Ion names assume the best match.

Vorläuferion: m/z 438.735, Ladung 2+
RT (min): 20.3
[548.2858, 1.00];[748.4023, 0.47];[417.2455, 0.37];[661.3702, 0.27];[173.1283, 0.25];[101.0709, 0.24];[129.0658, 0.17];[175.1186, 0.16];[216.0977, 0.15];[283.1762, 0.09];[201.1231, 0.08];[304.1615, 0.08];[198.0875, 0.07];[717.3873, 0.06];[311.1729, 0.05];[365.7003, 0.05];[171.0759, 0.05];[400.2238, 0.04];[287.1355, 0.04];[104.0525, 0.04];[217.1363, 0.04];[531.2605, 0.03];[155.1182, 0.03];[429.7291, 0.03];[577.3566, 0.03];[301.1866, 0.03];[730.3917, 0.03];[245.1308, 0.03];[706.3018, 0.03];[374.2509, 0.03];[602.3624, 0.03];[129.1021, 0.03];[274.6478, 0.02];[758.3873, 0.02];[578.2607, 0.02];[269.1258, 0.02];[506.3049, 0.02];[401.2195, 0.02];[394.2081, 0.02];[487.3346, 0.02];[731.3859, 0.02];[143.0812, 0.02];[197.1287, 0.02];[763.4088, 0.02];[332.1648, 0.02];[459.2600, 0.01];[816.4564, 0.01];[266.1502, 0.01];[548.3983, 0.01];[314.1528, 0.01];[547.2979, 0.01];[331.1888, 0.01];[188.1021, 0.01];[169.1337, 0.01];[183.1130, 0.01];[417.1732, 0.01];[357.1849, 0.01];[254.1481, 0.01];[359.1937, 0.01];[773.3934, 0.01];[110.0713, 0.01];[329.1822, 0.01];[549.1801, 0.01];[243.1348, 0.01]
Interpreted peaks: 175.1186 (y1 +R) | 304.1615 (y2 +E) | 417.2455 (y3 +L) | 548.2858 (y4 +M) | 274.6478 (y4^2) | 661.3702 (y5 +L) | 331.1888 (y5^2) | 748.4023 (y6 +S) | 129.0658 (b2 +GA) | 216.0977 (b3 +S) | 329.1822 (b4 +L) | 287.1355 (y2-17) | 531.2605 (y4-17) | 730.3917 (y6-18) | 365.7003 (y6-18^2) | 401.2195 (y7-18^2) | 198.0875 (b3-18) | 311.1729 (b4-18) | 101.0709 (a2) | 188.1021 (a3) | 301.1866 (a4) | 429.7291 (parent-18^2) | 173.1283 (internal SL-28) | 183.1130 (internal SL-18) | 201.1231 (internal SL) | 217.1363 (internal LM-28) | 243.1348 (internal LE) | 245.1308 (internal LM) | 314.1528 (internal SLM-18) | 332.1648 (internal SLM) | 104.0525 (immonium M)
Rank 1: GASLMLER
Confidence in the match: secure
Modifications: none
Chemical formula: C36H65N11O12S
Calculated monoisotopic mass: 875.4535 Da
Intensity explained: 83%
Backbone bonds with an ion: 6 of 7
Taxon: Akkermansia muciniphila
Neutral mass: 875.455 Da
Residues the ladder does not order: G1-A2
Another precursor seems to contribute: QLTHDAGLTVDDIAKR/4 at m/z 438.99, with 374.2509 (y3) | 487.3346 (y4) | 602.3624 (y5) | 717.3873 (y6) | 816.4564 (y7)

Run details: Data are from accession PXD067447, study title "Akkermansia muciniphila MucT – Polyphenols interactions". Species: Akkermansia muciniphila ATCC BAA-835. Sample conditions: strain: MucT (ATCC BAA-835); material: cells; medium: basal medium; treatment: vehicle control; time: 21 h. Protease for the digest: trypsin. Setup: Orbitrap Exploris 480, HCD.